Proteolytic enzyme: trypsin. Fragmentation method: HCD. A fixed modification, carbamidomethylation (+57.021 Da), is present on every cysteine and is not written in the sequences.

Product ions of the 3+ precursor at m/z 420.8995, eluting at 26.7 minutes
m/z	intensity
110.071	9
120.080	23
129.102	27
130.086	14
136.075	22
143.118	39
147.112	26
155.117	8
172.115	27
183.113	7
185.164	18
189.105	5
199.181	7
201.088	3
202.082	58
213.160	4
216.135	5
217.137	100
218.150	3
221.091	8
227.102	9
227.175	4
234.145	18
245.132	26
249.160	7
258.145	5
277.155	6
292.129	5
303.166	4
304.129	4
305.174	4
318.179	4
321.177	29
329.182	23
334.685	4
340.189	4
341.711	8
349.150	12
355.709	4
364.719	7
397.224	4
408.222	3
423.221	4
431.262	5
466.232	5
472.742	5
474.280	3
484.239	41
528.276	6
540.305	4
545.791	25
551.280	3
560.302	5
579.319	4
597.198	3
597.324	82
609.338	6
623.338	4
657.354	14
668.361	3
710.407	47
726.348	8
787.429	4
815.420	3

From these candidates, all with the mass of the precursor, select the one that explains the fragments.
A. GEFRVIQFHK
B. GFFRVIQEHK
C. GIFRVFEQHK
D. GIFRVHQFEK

Candidate D.

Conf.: high
Interpreted peaks: 710.41 [b6], 143.12 [a2], 129.10 [y1-H2O], 147.11 [y1], 545.79 [y8++], 120.08 [immonium F], 130.09 [y1-NH3], 110.07 [immonium H], 258.15 [y2-H2O], 540.31 [int. FRVH], 355.71 [b6++], 423.22 [y3], 318.18 [b3], 551.28 [y4], 474.28 [b4]